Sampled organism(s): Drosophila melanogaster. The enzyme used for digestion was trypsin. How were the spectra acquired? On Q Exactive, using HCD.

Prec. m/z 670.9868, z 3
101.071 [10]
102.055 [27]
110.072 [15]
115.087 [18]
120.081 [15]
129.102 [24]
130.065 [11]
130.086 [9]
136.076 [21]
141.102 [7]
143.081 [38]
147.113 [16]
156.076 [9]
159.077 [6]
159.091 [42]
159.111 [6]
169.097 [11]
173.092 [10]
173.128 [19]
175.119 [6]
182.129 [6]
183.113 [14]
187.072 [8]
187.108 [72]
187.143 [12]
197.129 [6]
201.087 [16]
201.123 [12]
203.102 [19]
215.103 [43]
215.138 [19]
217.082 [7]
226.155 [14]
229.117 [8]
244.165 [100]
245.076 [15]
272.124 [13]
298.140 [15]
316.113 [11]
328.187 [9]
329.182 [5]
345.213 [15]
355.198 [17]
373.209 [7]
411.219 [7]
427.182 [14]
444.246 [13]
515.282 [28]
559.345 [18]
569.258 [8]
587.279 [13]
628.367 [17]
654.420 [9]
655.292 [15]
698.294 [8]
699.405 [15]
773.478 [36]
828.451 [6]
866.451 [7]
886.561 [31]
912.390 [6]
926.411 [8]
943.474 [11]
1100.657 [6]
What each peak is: 102.055 [immonium E], 115.087 [a(2)], 129.102 [y(1)-H2O], 130.086 [y(1)-NH3], 143.081 [b(2)], 147.113 [y(1)], 187.108 [y(3)^2+], 226.155 [y(2)-H2O], 244.165 [y(2)], 272.124 [b(3)], 298.140 [internal-AEP], 316.113 [internal-ADE], 355.198 [y(3)-H2O], 373.209 [y(3)], 427.182 [internal-EPAE], 444.246 [y(4)], 515.282 [y(5)], 569.258 [b(6)], 628.367 [y(6)], 655.292 [internal-PAEELD], 698.294 [b(7)], 699.405 [y(7)], 828.451 [y(8)], 926.411 [b(9)], 943.474 [y(9)]
Sequence: AAEPAEELDAADEALAAEPK, 0.99
Calculated monoisotopic mass: 2009.9429 Da; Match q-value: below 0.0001; Organism: Drosophila melanogaster